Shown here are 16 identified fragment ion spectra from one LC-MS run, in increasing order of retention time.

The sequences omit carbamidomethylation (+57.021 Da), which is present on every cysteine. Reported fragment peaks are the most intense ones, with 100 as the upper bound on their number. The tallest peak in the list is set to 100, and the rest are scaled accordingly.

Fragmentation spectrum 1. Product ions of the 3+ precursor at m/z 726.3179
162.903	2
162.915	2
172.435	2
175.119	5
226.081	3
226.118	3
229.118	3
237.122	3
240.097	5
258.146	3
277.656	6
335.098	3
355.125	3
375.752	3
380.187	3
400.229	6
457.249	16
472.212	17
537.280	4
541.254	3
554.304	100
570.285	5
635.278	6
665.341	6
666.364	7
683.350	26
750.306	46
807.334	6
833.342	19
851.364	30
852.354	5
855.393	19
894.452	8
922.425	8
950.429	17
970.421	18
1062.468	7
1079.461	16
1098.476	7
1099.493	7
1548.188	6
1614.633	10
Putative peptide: AREDYDTVEQDGDEPGPQR
Confidence in the match: 99%
Alternative assignments: none close
Explained intensity: 73%
Peaks accounted for:
y5	554.304
b6	750.306
y6	683.350
b7-H2O	833.342
y8	855.393
y9	970.421
b4	472.212
b8	950.429
y4	457.249
b9	1079.461
a8	922.425
y10	1098.476
y5++	277.656
y3	400.229
b5	635.278
y6-H2O	665.341
y1	175.119
y5-NH3	537.280
internal VE	229.118
internal PQ	226.118

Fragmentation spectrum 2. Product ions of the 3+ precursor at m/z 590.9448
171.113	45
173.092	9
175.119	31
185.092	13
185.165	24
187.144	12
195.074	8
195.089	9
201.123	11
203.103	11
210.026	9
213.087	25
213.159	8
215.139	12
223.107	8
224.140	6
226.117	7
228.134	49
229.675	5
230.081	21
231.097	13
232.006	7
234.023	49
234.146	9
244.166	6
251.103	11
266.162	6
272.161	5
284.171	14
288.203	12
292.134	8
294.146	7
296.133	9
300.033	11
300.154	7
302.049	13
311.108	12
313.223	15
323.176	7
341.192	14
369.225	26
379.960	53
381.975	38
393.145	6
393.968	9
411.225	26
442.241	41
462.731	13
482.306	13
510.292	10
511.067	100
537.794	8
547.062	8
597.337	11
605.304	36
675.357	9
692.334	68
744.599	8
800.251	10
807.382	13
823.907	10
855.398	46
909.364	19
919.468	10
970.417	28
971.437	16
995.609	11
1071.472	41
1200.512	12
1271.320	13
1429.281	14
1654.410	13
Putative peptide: LGGLETETDYSYTGHK
Confidence in the match: 99%
Alternative assignments: none close
Explained intensity: 32%
Peaks accounted for:
y6	692.334
b3	228.134
y7	855.398
b2	171.113
y4	442.241
y9	1071.472
y5	605.304
y8	970.417
y2	284.171
y3	341.192
y10	1200.512
internal TGH	296.133
internal GLE	300.154
y2-H2O	266.162

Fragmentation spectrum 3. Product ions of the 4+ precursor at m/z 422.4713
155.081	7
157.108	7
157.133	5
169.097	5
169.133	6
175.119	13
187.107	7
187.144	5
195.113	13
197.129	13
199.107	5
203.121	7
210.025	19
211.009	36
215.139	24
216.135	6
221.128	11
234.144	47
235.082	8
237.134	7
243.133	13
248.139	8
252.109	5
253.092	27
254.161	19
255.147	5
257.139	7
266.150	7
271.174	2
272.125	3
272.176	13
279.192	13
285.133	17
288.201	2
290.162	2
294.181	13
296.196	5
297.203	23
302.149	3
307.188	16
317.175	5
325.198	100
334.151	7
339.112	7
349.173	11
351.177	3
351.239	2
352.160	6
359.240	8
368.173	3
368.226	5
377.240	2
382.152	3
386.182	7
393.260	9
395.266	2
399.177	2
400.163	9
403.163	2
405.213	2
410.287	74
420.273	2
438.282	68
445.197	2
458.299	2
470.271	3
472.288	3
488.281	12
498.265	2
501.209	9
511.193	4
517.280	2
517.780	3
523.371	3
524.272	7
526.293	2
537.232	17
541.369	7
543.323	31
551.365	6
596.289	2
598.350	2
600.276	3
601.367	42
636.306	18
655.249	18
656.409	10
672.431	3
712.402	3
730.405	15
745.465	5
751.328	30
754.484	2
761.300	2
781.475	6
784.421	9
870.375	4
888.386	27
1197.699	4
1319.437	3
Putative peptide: RPAILTFHDVGMDSK
Confidence in the match: 99%
Alternative assignments: none close
Explained intensity: 48%
Peaks accounted for:
b3	325.198
a4	410.287
b4	438.282
y2	234.144
y7	751.328
y8	888.386
a3	297.203
b2	254.161
y6	636.306
y5	537.232
b3-H2O	307.188
y3	349.173
internal TFHD	501.209
internal FHD	400.163
b2-NH3	237.134
internal TFH	386.182
internal HDV	352.160
b5	551.365
y2-H2O	216.135
b7-H2O	781.475
y8-H2O	870.375
a5	523.371
b9-NH3++	517.780
internal DVG	272.125
internal TFH-H2O	368.173
b9-H2O++	517.280
internal PAIL	395.266
b9++	526.293
b4-H2O	420.273
internal DVGM	403.163

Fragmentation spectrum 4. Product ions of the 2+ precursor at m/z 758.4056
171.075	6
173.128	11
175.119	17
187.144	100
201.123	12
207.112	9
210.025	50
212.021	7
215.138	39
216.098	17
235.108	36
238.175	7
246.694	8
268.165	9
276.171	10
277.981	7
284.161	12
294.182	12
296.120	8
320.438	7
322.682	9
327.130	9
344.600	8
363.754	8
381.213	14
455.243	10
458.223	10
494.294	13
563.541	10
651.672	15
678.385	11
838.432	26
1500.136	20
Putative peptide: TLSTFKNTEISFK
Confidence in the match: 90%
Alternative assignments: none close
Explained intensity: 61%
Peaks accounted for:
a2	187.144
b2	215.138
internal SF	235.108
y7	838.432
internal NT	216.098
y3	381.213
y4	494.294
y2	294.182
internal LS	201.123
b3-H2O	284.161
b6	678.385
internal LS-CO	173.128
y2-H2O	276.171
internal NTEI	458.223
internal SF-CO	207.112

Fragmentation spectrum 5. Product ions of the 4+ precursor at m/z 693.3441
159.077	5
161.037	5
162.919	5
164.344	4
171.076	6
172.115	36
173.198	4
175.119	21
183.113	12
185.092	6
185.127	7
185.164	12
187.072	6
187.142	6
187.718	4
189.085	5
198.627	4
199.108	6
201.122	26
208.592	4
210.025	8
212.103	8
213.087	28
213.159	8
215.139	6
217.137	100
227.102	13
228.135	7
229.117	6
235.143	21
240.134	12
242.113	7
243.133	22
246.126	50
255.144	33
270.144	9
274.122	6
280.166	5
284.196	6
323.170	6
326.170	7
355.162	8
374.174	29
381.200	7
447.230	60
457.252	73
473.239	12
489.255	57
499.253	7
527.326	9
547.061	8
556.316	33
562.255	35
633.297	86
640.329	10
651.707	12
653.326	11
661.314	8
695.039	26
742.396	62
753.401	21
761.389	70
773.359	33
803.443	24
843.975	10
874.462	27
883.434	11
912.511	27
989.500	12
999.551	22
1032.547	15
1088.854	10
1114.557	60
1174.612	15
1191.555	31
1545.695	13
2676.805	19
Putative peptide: MLEVLGEKPDLPEGASDDIKADASNR
Confidence in the match: 90%
Alternative assignments: none close
Explained intensity: 36%
Peaks accounted for:
a2	217.137
y6	633.297
y7	761.389
y4	447.230
y5	562.255
y15++	773.359
y11	1191.555
b3	374.174
y8	874.462
y1	175.119
y15	1545.695
y9	989.500
b4	473.239
internal PEGA	355.162
y7++	381.200
internal PDL	326.170

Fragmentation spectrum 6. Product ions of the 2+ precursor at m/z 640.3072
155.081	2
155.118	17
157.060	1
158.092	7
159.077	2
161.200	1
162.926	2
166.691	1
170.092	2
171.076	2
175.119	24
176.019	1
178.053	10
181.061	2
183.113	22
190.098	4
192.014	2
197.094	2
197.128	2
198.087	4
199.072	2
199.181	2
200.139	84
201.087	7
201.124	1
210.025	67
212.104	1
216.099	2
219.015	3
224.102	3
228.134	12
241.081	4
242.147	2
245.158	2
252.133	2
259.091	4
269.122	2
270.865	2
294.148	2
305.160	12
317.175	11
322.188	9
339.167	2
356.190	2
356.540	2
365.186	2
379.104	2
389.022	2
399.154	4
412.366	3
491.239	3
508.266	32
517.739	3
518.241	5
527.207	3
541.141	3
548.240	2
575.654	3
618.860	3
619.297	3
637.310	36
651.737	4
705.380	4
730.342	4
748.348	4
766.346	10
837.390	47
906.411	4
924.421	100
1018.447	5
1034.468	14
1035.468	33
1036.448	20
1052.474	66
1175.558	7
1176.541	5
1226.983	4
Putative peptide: NIQSAEEWFR
Confidence in the match: 99%
Alternative assignments: none close
Explained intensity: 63%
Peaks accounted for:
y7	924.421
a2	200.139
y8	1052.474
y6	837.390
y4	637.310
y3	508.266
y1	175.119
y8-H2O	1034.468
y2-NH3	305.160
b2	228.134
y5	766.346
y2	322.188
internal AE	201.087
y1-NH3	158.092
internal EE	259.091
y5-H2O	748.348
internal QS-H2O	198.087
internal EE-H2O	241.081
y7-H2O	906.411
y4-H2O	619.297
y3-NH3	491.239
y8-H2O++	517.739
b3	356.190
internal SA	159.077
b3-NH3	339.167
internal QS	216.099

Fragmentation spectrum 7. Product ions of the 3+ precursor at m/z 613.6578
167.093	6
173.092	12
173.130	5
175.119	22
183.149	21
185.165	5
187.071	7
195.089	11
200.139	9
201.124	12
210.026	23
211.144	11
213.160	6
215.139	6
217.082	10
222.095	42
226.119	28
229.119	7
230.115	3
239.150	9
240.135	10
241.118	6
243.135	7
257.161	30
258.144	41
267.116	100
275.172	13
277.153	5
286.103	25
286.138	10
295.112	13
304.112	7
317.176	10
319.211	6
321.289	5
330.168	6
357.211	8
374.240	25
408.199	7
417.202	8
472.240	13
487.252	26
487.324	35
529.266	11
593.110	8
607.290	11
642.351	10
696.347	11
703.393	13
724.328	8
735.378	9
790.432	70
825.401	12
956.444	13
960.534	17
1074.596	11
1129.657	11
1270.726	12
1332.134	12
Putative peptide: MYLDKDIGISSELVQK
Confidence in the match: 99%
Alternative assignments: none close
Explained intensity: 48%
Peaks accounted for:
a2	267.116
y7	790.432
y2-NH3	258.144
y4	487.324
y2-H2O	257.161
y3	374.240
internal SSE-H2O	286.103
y9	960.534
y2	275.172
b2	295.112
y6	703.393
internal LDKD	472.240
internal DIG	286.138
internal ISSE	417.202
y3-NH3	357.211
b3	408.199
internal SSE	304.112
internal SEL	330.168

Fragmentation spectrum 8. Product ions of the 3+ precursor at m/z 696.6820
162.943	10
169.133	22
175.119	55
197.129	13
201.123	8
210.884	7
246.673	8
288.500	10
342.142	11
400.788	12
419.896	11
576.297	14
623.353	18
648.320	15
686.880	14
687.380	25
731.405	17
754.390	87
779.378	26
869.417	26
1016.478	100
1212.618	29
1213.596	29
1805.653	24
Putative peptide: DAHGGKVNPPVFDMTAYLR
Confidence in the match: 90%
Alternative assignments: none close
Explained intensity: 59%
Peaks accounted for:
y8	1016.478
y6	754.390
y1	175.119
y7	869.417
b8	779.378
internal PV-CO	169.133
y5	623.353
internal PV	197.129

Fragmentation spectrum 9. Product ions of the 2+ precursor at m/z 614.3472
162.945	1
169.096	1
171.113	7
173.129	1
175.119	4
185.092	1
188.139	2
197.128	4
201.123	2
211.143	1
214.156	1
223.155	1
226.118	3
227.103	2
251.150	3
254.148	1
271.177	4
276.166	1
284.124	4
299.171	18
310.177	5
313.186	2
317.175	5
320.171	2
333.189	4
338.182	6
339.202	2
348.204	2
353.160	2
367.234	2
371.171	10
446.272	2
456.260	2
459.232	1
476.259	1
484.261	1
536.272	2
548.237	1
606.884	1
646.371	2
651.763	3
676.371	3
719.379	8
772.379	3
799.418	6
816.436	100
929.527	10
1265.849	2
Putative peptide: LGQLPSWLGTR
Confidence in the match: 99%
Alternative assignments: none close
Explained intensity: 70%
Peaks accounted for:
y7	816.436
b3	299.171
internal PSW	371.171
y8	929.527
y6	719.379
b2	171.113
y1	175.119
a3	271.177
y3	333.189
y4	446.272
y8-H2O++	456.260
internal PSW-H2O	353.160
internal QLP	339.202
internal PS	185.092
internal LP	211.143
y2	276.166

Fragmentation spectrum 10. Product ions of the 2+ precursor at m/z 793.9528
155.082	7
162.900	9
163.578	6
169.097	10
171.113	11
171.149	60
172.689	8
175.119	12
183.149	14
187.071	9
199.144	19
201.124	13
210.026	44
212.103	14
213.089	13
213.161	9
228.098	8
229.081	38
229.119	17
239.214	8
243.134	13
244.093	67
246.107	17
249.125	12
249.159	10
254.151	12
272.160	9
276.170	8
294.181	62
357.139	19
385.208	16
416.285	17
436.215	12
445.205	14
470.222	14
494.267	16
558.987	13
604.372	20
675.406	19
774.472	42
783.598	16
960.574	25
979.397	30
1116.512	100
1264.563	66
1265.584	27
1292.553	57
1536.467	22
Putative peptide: VVEGLESVVASTGLVK
Confidence in the match: 90%
Alternative assignments: none close
Explained intensity: 24%
Peaks accounted for:
a2	171.149
y8	774.472
y10	960.574
y6	604.372
b2	199.144
y7	675.406
y4	416.285
internal STG	246.107
b4	385.208
internal TGL-H2O	254.151
internal TGL	272.160
internal STG-H2O	228.098

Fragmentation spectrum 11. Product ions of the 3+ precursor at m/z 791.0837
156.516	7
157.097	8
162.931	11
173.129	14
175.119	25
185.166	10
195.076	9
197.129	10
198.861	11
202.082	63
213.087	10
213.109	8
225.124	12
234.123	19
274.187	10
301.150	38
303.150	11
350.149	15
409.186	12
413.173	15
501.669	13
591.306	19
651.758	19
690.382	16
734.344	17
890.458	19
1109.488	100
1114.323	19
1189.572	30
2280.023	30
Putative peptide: SNVLETVVLINPSDEAVSTEVR
Confidence in the match: 90%
Alternative assignments: none close
Explained intensity: 37%
Peaks accounted for:
b2	202.082
b3	301.150
y11	1189.572
y1	175.119
y8	890.458
y5	591.306
y6	690.382
y2	274.187

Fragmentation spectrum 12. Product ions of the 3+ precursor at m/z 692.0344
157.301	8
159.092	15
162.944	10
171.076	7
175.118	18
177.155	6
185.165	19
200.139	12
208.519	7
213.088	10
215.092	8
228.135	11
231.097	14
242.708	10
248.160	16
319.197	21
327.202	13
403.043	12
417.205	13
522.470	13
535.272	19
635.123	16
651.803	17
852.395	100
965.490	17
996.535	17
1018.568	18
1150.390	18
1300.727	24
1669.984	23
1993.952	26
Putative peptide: VINLQELDAIISTETDATK
Confidence in the match: 90%
Alternative assignments: none close
Explained intensity: 47%
Peaks accounted for:
y8	852.395
y3	319.197
y5	535.272
a2	185.165
b9	996.535
y2	248.160
internal TE	231.097
b3	327.202
internal IN-CO	200.139
internal IN	228.135
internal TE-H2O	213.088

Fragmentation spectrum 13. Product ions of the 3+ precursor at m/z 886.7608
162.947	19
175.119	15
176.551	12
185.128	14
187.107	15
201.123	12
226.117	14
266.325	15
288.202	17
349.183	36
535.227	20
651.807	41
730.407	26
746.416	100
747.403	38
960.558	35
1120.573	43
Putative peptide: SVDLKDDDFLGGFECTLGQIVSSR
Confidence in the match: 90%
Alternative assignments: none close
Explained intensity: 44%
Peaks accounted for:
y7	746.416
y10	1120.573
y3	349.183
b2	187.107
y1	175.119

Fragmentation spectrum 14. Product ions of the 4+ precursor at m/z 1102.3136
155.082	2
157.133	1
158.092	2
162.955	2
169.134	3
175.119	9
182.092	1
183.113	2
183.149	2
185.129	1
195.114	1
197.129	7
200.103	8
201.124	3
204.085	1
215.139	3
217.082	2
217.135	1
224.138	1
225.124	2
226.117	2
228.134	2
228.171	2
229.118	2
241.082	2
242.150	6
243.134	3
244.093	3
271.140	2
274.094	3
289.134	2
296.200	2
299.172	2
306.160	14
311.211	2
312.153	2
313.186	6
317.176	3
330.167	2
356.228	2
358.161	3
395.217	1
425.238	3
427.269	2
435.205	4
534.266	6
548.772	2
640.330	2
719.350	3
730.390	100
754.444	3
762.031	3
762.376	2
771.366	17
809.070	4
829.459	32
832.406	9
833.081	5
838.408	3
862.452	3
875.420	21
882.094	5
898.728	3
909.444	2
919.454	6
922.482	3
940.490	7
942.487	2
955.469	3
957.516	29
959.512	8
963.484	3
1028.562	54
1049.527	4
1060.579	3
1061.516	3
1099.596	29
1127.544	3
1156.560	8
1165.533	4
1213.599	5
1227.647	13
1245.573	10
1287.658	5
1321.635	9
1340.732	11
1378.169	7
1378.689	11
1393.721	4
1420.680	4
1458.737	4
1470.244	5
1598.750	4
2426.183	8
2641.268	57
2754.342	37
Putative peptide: KVQALVDEMDFLRQNHEEEISELLAQLQAAQVPVVEMR
Confidence in the match: 99%
Alternative assignments: none close
Explained intensity: 72%
Peaks accounted for:
y6	730.390
b22	2641.268
y9	1028.562
b23	2754.342
y7	829.459
y10	1099.596
y8	957.516
b19+++	771.366
y2	306.160
y11	1227.647
y12	1340.732
y1	175.119
b19++	1156.560
internal QA	200.103
y8-NH3	940.490
internal VP	197.129
y4	534.266
internal QL	242.150
internal QAL	313.186
b20+++	809.070
y3	435.205
y36+++	1393.721
internal VP-CO	169.134
internal EI	243.134
internal EI-CO	215.139
y5++	317.176
internal IS	201.124
internal PVVE	425.238
b7	754.444
b4	427.269
internal QAA	271.140
internal EI-H2O	225.124
internal VQ	228.134
b3	356.228
y1-NH3	158.092
internal VE	229.118
b6-H2O++	311.211
internal IS-H2O	183.113
internal SE	217.082
internal VQA	299.172
internal VPV	296.200
internal EIS-H2O	312.153
b2	228.171
internal EIS	330.167
y2-NH3	289.134
internal AL-CO	157.133
internal AL	185.129

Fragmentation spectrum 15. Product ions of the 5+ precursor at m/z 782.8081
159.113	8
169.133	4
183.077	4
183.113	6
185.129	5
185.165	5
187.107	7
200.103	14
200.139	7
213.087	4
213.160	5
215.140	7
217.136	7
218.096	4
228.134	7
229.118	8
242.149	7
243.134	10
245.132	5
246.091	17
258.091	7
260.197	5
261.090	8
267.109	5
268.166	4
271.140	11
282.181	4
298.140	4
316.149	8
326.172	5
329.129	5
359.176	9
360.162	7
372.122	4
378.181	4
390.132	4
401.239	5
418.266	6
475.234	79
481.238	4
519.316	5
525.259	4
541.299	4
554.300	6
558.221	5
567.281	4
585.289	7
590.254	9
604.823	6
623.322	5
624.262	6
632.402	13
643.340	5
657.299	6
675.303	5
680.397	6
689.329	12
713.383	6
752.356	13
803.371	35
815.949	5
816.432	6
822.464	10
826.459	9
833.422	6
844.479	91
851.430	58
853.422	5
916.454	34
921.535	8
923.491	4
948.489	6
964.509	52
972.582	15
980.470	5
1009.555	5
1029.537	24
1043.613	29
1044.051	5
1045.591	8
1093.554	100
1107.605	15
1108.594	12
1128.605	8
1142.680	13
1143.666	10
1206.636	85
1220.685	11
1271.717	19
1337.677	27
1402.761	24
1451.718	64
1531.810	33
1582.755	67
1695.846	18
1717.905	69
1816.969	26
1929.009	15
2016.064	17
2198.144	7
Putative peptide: KVHEEEVIELMNMIQAAQVSVEMEVAKPDLTSALK
Confidence in the match: 99%
Alternative assignments: none close
Explained intensity: 71%
Peaks accounted for:
b9	1093.554
y8	844.479
b10	1206.636
y16	1717.905
b13	1582.755
b12	1451.718
b7	851.430
b8	964.509
y14	1531.810
y10	1043.613
b11	1337.677
y17	1816.969
y13	1402.761
y12	1271.717
b14	1695.846
internal MN	246.091
y19	2016.064
y9	972.582
internal QA	200.103
b6	752.356
y11	1142.680
y6	632.402
internal QAA	271.140
internal IE	243.134
internal LMN	359.176
y8-H2O	826.459
internal EV	229.118
internal VS-CO	159.113
internal EM	261.090
internal SVE	316.149
y21-NH3	2198.144
internal IQ	242.149
internal AK	200.139
internal QV	228.134
internal VS	187.107
internal LT	215.140
internal PDLTSA	585.289
internal LM-CO	217.136
y4	418.266
b7-H2O	833.422
internal AL	185.129
internal HE	267.109
b5	623.322
y4-NH3	401.239
y20++	1044.051
y5	519.316
internal VI	213.160
y15++	815.949
internal PDL	326.172
internal LM	245.132
y2	260.197
internal VI-CO	185.165
internal MN-CO	218.096
internal EME	390.132
internal PD	213.087
internal EME-H2O	372.122
internal SVE-H2O	298.140

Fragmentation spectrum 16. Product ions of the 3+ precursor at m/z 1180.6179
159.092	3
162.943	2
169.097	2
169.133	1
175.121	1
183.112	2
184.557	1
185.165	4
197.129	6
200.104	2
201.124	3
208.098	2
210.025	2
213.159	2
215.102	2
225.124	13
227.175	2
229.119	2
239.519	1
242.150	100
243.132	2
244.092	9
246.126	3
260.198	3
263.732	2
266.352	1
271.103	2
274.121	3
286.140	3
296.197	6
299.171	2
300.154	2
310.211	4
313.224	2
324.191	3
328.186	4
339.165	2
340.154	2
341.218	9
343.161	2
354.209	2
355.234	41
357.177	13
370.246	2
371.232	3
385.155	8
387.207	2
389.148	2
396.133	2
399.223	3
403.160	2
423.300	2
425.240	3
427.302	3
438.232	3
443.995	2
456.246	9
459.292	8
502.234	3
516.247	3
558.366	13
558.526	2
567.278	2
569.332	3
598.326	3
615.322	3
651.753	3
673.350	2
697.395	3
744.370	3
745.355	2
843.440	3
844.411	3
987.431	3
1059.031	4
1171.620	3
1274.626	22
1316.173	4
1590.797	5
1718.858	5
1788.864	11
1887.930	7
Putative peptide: LQLVDAGLVECLLEVVAQTVNSEREEDAAQLK
Confidence in the match: 90%
Alternative assignments: none close
Explained intensity: 65%
Peaks accounted for:
b2	242.150
b3	355.234
internal DAGL	357.177
b2-NH3	225.124
y16	1788.864
internal QLV	341.218
internal DAG	244.092
internal QLVD	456.246
y4	459.292
y17	1887.930
internal LV-CO	185.165
y23++	1316.173
internal LVD	328.186
internal VDA	286.140
internal LVEC	502.234
y21++	1171.620
internal ECLL	516.247
internal LVDA	399.223
b7	697.395
y2	260.198
y3-NH3	371.232
internal CL-CO	246.126
internal TV	201.124
internal CL	274.121
b5	569.332
internal AQ	200.104
internal LV	213.159
internal LL	227.175
internal CLL	387.207
internal VEC	389.148
internal VDAG	343.161
internal TV-H2O	183.112
y3-H2O	370.246
internal VE	229.119
internal VAQ	299.171
internal VD	215.102

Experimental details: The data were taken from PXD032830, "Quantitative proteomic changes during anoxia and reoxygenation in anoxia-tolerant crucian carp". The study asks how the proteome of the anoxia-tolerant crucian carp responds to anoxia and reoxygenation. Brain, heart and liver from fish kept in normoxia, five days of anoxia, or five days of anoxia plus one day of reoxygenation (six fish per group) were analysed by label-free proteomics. Tissue lysis, acetone precipitation, reduction and alkylation, trypsin digestion, ZipTip C18 cleanup; nano-LC on a 50 cm PepMap C18 column with a Q Exactive, data-dependent top-10 HCD, label-free quantification. Sample details: organism: Carassius carassius. Proteolysis: trypsin. Acquisition instrument: Q Exactive.